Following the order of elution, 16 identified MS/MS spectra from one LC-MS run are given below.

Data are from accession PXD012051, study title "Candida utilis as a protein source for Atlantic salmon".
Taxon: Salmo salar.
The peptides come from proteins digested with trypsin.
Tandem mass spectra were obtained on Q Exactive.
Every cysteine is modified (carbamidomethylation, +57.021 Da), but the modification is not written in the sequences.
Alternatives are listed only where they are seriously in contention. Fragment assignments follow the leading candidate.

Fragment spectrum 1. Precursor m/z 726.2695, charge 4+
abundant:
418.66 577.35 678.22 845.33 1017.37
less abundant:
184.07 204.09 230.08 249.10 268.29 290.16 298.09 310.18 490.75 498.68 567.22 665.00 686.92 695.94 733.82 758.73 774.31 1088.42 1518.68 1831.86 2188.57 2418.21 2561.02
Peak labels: 310.18 is y2 +YK; 845.33 is y6; 1017.37 is y8 +GD; 774.31 is y12++; 1088.42 is y17++; 230.08 is b2 +ND; 567.22 is b5 +EHA; 678.22 is b11++; 298.09 is int CH
Top candidate: NDEHACHCSEDCLEKGDCCTNYK (confidence 0.90)
Elemental formula: C111H168N36O46S5
Intensity explained: 43%
Protein match: Ectonucleotide pyrophosphatase/phosphodiesterase family member 2 isoform X1 (LOC100380685, A0A1S3M2P8)
Organism: Salmo salar

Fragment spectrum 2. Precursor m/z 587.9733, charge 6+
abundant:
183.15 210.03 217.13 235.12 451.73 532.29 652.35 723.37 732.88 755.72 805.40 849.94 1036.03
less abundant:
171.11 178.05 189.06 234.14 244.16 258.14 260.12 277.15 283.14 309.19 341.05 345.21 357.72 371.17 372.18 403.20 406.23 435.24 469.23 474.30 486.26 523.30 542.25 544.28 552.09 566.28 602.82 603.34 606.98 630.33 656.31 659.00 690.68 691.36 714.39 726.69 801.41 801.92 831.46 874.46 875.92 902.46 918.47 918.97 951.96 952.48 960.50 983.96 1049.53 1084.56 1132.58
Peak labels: 523.30 is y5; 602.82 is y11++; 732.88 is y13++ +PY; 801.41 is y14++ +H; 849.94 is y15++ +P; 918.47 is y16++ +H; 690.68 is y18+++ +PH; 1132.58 is y20++ +PP; 630.33 is b11++; 1084.56 is b29+++; 183.15 is a2; 371.17 is int PLC; 372.18 is int PHH; 435.24 is int PSIH; 469.23 is int PPHH; 532.29 is int PPSIH; 566.28 is int PPPHH; 801.92 is y14++ iso1; 918.97 is y16++ iso1
Top candidate: IPPSIHPLCPFPPPHHPHPYPRPHGHGPPPR (confidence 0.90)
Elemental formula: C166H236N50O35S
Intensity explained: 34%
Protein match: Alpha-2-HS-glycoprotein 1 (ahsg1, A0A1S3KKE9)
Organism: Salmo salar

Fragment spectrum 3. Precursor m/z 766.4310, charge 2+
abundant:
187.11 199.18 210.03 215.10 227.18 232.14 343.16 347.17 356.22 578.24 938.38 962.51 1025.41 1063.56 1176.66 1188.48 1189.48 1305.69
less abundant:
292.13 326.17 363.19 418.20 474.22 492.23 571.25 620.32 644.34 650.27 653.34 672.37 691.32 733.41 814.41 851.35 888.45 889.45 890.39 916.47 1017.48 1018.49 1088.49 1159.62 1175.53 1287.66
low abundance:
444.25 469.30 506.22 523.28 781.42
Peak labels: 363.19 is y3 +SEK; 492.23 is y4 +E; 620.32 is y5 +K; 733.41 is y6 +L; 962.51 is y8 +TQ; 1063.56 is y9 +T; 1176.66 is y10 +L; 1305.69 is y11 +E; 653.34 is y11++; 227.18 is b2 +II; 356.22 is b3 +E; 469.30 is b4 +L; 474.22 is y4-H2O; 523.28 is y9-H2O++; 1159.62 is y10-NH3; 1287.66 is y11-H2O; 644.34 is y11-H2O++; 199.18 is a2; 444.25 is int LTTQ
Top candidate: IIELTTQLKESEK (confidence 0.99)
Elemental formula: C67H118N16O24
Intensity explained: 36%
Protein match: Leucine-rich repeat-containing protein DDB_G0290503 isoform X1 (LOC106569441, A0ABM3CUI0)
Organism: Salmo salar

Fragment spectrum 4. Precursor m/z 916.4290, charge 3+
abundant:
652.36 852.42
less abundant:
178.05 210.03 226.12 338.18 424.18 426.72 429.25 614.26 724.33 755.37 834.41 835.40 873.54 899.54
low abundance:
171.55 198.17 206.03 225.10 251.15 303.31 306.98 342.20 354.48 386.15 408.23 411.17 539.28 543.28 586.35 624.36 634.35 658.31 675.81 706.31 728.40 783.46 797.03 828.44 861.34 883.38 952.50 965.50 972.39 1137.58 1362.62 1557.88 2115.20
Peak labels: 429.25 is y4; 543.28 is y5 +N; 658.31 is y6 +D; 755.37 is y7 +P; 852.42 is y8 +P; 426.72 is y8++; 965.50 is y9 +I; 539.28 is b4; 652.36 is b5 +I; 834.41 is y8-H2O; 835.40 is y8-NH3; 634.35 is b5-H2O; 883.38 is b14-NH3++; 624.36 is a5; 225.10 is int SH; 226.12 is int PQ; 251.15 is int HI; 338.18 is int SHI; 386.15 is int PQC; 424.18 is int PPDN; 614.26 is int PQCID
Top candidate: KWSHIPQCIDENNCIPPDNPNAK (confidence 0.90)
Elemental formula: C117H179N35O38S2
Intensity explained: 68%
Protein match: Complement factor H-like (LOC106598656, A0ABM3EHC4)
Organism: Salmo salar

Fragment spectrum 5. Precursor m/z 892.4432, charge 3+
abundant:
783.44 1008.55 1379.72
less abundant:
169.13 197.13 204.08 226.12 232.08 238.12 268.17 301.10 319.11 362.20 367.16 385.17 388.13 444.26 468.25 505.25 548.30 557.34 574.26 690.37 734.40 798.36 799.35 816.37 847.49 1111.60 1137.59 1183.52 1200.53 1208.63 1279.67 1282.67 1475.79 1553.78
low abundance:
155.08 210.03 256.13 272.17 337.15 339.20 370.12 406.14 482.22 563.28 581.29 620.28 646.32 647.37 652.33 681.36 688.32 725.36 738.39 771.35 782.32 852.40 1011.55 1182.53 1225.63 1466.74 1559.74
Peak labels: 272.17 is y2 +PR; 444.26 is y4 +TA; 557.34 is y5 +I; 783.44 is y7 +PE; 1008.55 is y9 +PQ; 1137.59 is y10 +E; 1208.63 is y11 +A; 1279.67 is y12 +A; 1475.79 is y14 +PV; 738.39 is y14++; 816.37 is b7; 1200.53 is b11; 681.36 is y13-NH3++; 798.36 is b7-H2O; 799.35 is b7-NH3; 1182.53 is b11-H2O; 1183.52 is b11-NH3; 155.08 is int PG; 169.13 is int VP-CO; 197.13 is int VP; 226.12 is int PQ; 238.12 is int PGT-H2O; 256.13 is int PGT; 268.17 is int PVA; 339.20 is int PVAA; 385.17 is int PGTE; 468.25 is int QPEI; 482.22 is int PGTEP; 581.29 is int PGTEPV
Top candidate: QNKGECVPGTEPVAAEPQPEITAPR (confidence 0.90)
Elemental formula: C113H183N33O40S
Intensity explained: 58%
Probable co-eluting peptide: CASSPGNTYLSVSVSQK (2+), giving 232.08 is b2; 319.11 is b3; 362.20 is y3; 406.14 is b4; 548.30 is y5; 647.37 is y6; 734.40 is y7; 847.49 is y8; 1111.60 is y10; 1282.67 is y12; 1379.72 is y13; 1466.74 is y14; 1553.78 is y15

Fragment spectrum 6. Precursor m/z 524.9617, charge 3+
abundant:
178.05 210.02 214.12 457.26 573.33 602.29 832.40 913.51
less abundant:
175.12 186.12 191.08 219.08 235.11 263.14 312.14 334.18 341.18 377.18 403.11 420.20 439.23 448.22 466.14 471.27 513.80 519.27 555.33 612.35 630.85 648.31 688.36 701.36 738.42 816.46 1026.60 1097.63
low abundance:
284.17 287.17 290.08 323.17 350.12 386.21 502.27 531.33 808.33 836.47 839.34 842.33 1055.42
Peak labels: 175.12 is y1 +R; 573.33 is y5; 287.17 is y5++; 688.36 is y6 +D; 816.46 is y7 +K; 913.51 is y8 +P; 457.26 is y8++; 1026.60 is y9 +L; 513.80 is y9++; 1097.63 is y10 +A; 630.85 is y11++ +Y; 214.12 is b2 +VN; 555.33 is y5-H2O; 186.12 is a2; 235.11 is int YA; 263.14 is int VY; 334.18 is int VYA; 341.18 is int PKD; 377.18 is int NVY; 448.22 is int NVYA
Top candidate: VNVYALPKDPTISR (confidence 0.99)
Elemental formula: C71H117N19O21
Intensity explained: 52%
Protein match: Vascular cell adhesion protein 1 isoform X1 (LOC106598299, A0A1S3QXK6)
Organism: Salmo salar
Probable co-eluting peptide: SMMVYYTR (2+), giving 219.08 is b2; 350.12 is b3; 439.23 is y3; 602.29 is y4; 701.36 is y5; 832.40 is y6

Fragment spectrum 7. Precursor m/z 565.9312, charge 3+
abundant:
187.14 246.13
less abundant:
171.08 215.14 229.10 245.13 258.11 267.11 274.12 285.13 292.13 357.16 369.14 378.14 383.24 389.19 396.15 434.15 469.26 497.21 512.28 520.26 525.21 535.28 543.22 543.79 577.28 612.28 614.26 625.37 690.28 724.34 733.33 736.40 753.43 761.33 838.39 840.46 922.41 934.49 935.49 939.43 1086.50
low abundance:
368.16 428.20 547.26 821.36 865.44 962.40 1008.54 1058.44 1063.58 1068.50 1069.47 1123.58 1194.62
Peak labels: 520.26 is y4; 577.28 is y5 +G; 724.34 is y6 +F; 838.39 is y7 +N; 939.43 is y8 +T; 1086.50 is y9 +F; 612.28 is y10++ +H; 215.14 is b2 +TI; 389.19 is y3-NH3; 821.36 is y7-NH3; 922.41 is y8-NH3; 1068.50 is y9-H2O; 1069.47 is y9-NH3; 187.14 is a2; 378.14 is int EEH-H2O; 396.15 is int EEH; 543.22 is int EEHF
Top candidate: TIEEHFTNFGNQMK (confidence 0.99)
Elemental formula: C74H110N20O24S
Intensity explained: 41%
Protein match: Apolipoprotein C-I (apoc1, A0A1S3N6L4)
Organism: Salmo salar

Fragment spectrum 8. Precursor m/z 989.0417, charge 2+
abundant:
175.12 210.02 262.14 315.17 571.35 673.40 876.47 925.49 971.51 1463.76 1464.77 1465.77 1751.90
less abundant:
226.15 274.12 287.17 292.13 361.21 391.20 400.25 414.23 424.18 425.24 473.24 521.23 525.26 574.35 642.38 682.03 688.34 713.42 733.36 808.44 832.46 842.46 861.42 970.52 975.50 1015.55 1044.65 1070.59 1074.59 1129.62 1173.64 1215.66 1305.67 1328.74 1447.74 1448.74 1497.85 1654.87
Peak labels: 175.12 is y1 +R; 673.40 is y6; 1015.55 is y9 +QVD; 1215.66 is y11 +SL; 1328.74 is y12 +L; 1654.87 is y15 +PND; 1751.90 is y16 +P; 876.47 is y16++; 226.15 is b2 +KP; 424.18 is int PPND; 521.23 is int PPPND
Top candidate: KPPPNDLSLQVDLSIQGR (confidence 0.85)
Elemental formula: C86H145N25O28
Intensity explained: 27%
Protein match: Venom factor isoform X1 (LOC106592053, A0ABM3DZ83)
Organism: Salmo salar

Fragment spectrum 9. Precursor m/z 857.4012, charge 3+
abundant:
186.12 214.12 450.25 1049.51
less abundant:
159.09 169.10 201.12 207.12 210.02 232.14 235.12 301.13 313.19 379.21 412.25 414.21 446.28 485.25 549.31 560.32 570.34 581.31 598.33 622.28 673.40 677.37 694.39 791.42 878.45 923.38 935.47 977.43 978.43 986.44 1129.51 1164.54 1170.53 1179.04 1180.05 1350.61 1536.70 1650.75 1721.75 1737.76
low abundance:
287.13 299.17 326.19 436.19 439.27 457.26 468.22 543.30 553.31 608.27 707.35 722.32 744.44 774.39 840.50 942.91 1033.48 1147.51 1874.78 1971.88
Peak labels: 232.14 is y2 +GR; 379.21 is y3 +F; 450.25 is y4 +A; 549.31 is y5 +V; 677.37 is y6 +Q; 791.42 is y7 +N; 878.45 is y8 +S; 935.47 is y9 +G; 1049.51 is y10 +N; 1164.54 is y11 +D; 1350.61 is y12 +W; 1536.70 is y13 +W; 1650.75 is y14 +N; 1737.76 is y15 +S; 1971.88 is y17 +PH; 986.44 is y17++; 1129.51 is y20++ +TGQ; 1179.04 is y21++ +V; 214.12 is b2 +NV; 313.19 is b3 +V; 774.39 is y7-NH3; 1147.51 is y11-NH3; 977.43 is y17-H2O++; 1170.53 is y21-NH3++; 581.31 is b6-H2O; 186.12 is a2; 201.12 is int VT; 207.12 is int PH-CO; 235.12 is int PH; 287.13 is int TGQ; 299.17 is int QVA; 301.13 is int NW; 436.19 is int PHSN; 622.28 is int PHSNW; 159.09 is immonium W
Top candidate: NVVTGQPHSNWWDNGSNQVAFGR (confidence 0.99)
Elemental formula: C112H160N36O35
Intensity explained: 73%
Protein match: Alpha-amylase (LOC100136478, A0ABM3EGJ1)
Organism: Salmo salar

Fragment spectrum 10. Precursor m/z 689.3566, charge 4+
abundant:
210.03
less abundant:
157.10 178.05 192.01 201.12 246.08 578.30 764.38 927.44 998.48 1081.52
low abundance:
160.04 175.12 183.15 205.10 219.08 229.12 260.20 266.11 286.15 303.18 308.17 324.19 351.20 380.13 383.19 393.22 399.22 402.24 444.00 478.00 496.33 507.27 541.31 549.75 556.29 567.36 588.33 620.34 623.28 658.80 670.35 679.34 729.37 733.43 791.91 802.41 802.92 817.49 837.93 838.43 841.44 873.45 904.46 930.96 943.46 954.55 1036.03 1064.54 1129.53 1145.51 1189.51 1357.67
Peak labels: 260.20 is y2 +IK; 496.33 is y4 +HV; 567.36 is y5 +A; 817.49 is y7 +HI; 954.55 is y8 +H; 1357.67 is y11 +CQD; 679.34 is y11++; 802.41 is y13++ +FV; 837.93 is y14++ +A; 873.45 is y15++ +A; 930.96 is y16++ +D; 1036.03 is y18++ +PI; 1064.54 is y19++ +G; 229.12 is b2 +EV; 399.22 is b4 +LG; 324.19 is b3-H2O; 201.12 is a2; 802.92 is y13++ iso1; 838.43 is y14++ iso1
Top candidate: EVLGVEGPIDAAFVCQDHHIAHVIK (confidence 0.90)
Elemental formula: C123H192N34O36S
Intensity explained: 16%
Protein match: Hemopexin (hpxa, A0A1S3PQV6)
Organism: Salmo salar

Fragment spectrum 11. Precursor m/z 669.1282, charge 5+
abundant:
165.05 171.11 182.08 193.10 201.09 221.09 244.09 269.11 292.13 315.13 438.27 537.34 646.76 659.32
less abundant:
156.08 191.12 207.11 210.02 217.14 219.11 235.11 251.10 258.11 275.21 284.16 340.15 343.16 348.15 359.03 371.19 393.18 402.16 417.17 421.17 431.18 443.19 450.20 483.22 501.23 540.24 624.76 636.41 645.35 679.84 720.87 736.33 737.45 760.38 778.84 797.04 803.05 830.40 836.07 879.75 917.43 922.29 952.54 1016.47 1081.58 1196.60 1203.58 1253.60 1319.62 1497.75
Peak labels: 275.21 is y2 +KK; 438.27 is y3 +Y; 537.34 is y4 +V; 636.41 is y5 +V; 737.45 is y6 +T; 952.54 is y8 +NT; 1081.58 is y9 +E; 1196.60 is y10 +D; 720.87 is y12++ +PF; 1497.75 is y13 +G; 1203.58 is y20++; 171.11 is b2 +VA
Top candidate: VAFSTSLMVNDEHYHLGPFDENTTVVYKK (confidence 0.90)
Elemental formula: C151H225N37O47S
Intensity explained: 18%

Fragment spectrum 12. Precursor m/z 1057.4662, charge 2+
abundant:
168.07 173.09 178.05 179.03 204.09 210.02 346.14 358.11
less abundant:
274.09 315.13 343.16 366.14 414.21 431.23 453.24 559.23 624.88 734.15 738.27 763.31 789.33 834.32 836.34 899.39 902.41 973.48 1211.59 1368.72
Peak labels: 173.09 is y2 +GP; 346.14 is b3 +MVD; 789.33 is b7; 902.41 is b8 +L; 973.48 is b9 +A; 343.16 is y4-H2O; 315.13 is int NEA
Top candidate: MVDINSELASSYNEAESTGP (confidence 0.90)
Elemental formula: C87H136N22O37S
Intensity explained: 33%
Protein match: C4b-binding protein alpha chain isoform X2 (LOC106612146, A0A1S3SW38)
Organism: Salmo salar

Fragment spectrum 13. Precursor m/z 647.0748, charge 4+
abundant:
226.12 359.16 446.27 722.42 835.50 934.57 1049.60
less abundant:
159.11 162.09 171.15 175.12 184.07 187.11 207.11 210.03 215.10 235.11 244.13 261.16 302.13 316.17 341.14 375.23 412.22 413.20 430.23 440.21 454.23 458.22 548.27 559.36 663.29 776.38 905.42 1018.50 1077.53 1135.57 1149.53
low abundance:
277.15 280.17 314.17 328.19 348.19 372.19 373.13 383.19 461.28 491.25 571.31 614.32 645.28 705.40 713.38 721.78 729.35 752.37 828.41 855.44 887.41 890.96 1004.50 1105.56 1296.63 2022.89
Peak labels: 261.16 is y2 +NK; 491.25 is y4 +TE; 663.29 is y6 +DG; 776.38 is y7 +L; 905.42 is y8 +E; 1018.50 is y9 +L; 1149.53 is y10 +M; 1296.63 is y11 +F; 890.96 is y15++; 235.11 is b2 +FS; 548.27 is b5 +VVD; 244.13 is y2-NH3; 372.19 is y3-H2O; 645.28 is y6-H2O; 887.41 is y8-H2O; 316.17 is b3-H2O; 458.22 is b8-H2O++; 207.11 is a2; 314.17 is int VVD; 373.13 is int DQE
Top candidate: FSVVDQEKIDKFMLELDGTENK (confidence 0.99)
Elemental formula: C114H181N27O39S
Intensity explained: 24%
Protein match: Beta-enolase (LOC100196671, A0A1S2X522)
Organism: Salmo salar
Probable co-eluting peptide: GSVDVLYLALSR (2+), giving 175.12 is y1; 359.16 is b4; 375.23 is y3; 446.27 is y4; 559.36 is y5; 571.31 is b6; 722.42 is y6; 835.50 is y7; 934.57 is y8; 1049.60 is y9

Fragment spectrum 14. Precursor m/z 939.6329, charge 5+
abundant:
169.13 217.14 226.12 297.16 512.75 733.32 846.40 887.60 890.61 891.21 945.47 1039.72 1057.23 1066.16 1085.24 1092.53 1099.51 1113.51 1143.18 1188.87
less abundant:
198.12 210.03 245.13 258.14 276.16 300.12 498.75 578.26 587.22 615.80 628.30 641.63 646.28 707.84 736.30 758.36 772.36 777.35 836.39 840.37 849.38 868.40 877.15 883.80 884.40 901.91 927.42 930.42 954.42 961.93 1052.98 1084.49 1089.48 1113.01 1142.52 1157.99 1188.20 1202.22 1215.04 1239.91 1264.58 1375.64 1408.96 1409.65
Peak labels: 276.16 is y2 +EK; 733.32 is y6; 846.40 is y7 +L; 945.47 is y8 +V; 1092.53 is y9 +F; 707.84 is y12++ +QGH; 772.36 is y13++ +E; 1089.48 is y18++; 1157.99 is y19++ +H; 1142.52 is y29+++; 1188.20 is y30+++ +H; 890.61 is y38^5; 245.13 is b2 +IM; 258.14 is y2-H2O; 758.36 is b7-NH3; 849.38 is b15-NH3++; 217.14 is a2; 297.16 is int PQA; 646.28 is int PQASFD
Top candidate: IMPQASFDQLHMVSETVHDVLHACCKDEQGHFVLPCAEEK with an M+1 precursor (confidence 0.90)
Elemental formula: C201H310N56O64S5
Intensity explained: 35%

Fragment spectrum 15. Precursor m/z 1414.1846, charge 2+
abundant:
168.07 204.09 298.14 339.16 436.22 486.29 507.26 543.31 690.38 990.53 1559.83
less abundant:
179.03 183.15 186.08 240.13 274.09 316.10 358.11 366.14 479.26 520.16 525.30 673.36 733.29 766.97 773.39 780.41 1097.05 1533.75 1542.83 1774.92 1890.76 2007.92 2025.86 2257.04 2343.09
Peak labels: 486.29 is y4; 543.31 is y5 +G; 690.38 is y6 +F; 1559.83 is y13; 780.41 is y13++; 339.16 is b3 +[-17.0265]-QLN; 436.22 is b4 +P; 507.26 is b5 +A; 525.30 is y5-H2O; 479.26 is a5; 298.14 is int PAE
Top candidate: [-17.0265]-QLNPAETGEMVDGDRLEWLFGPLEK (confidence 0.90)
Elemental formula: C126H191N31O41S
Intensity explained: 53%
Protein match: Plasma protease C1 inhibitor isoform X1 (LOC106609962, A0ABM3F5N5)
Organism: Salmo salar

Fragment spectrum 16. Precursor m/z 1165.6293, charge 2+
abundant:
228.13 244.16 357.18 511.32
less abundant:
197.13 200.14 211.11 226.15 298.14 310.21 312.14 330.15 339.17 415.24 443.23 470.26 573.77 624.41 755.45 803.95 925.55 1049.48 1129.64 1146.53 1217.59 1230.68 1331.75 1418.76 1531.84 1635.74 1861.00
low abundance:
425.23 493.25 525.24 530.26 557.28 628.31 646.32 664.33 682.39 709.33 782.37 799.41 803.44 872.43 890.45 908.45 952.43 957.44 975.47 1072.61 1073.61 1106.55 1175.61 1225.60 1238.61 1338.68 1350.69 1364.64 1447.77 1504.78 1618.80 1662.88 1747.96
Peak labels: 244.16 is y2 +PK; 511.32 is y5 +PGL; 624.41 is y6 +L; 755.45 is y7 +M; 925.55 is y9 +GI; 1072.61 is y10 +F; 1129.64 is y11 +G; 1230.68 is y12 +T; 1331.75 is y13 +T; 1418.76 is y14 +S; 1531.84 is y15 +I; 1662.88 is y16 +M; 1861.00 is y18 +PT; 228.13 is b2 +NL; 357.18 is b3 +E; 470.26 is b4 +I; 799.41 is b7 +PTM; 226.15 is y2-H2O; 211.11 is b2-NH3; 339.17 is b3-H2O; 782.37 is b7-NH3; 200.14 is a2; 312.14 is int PTM-H2O; 330.15 is int PTM; 415.24 is int GIML; 443.23 is int IPTM; 530.26 is int PTMIS; 1073.61 is y10 iso1
Top candidate: NLEIPTMISTTGFGIMLPGLPK (confidence 0.99)
Elemental formula: C106H176N24O30S2
Intensity explained: 76%
Protein match: Apolipoprotein B-100 (apoba, A0A1S3SQ44)
Organism: Salmo salar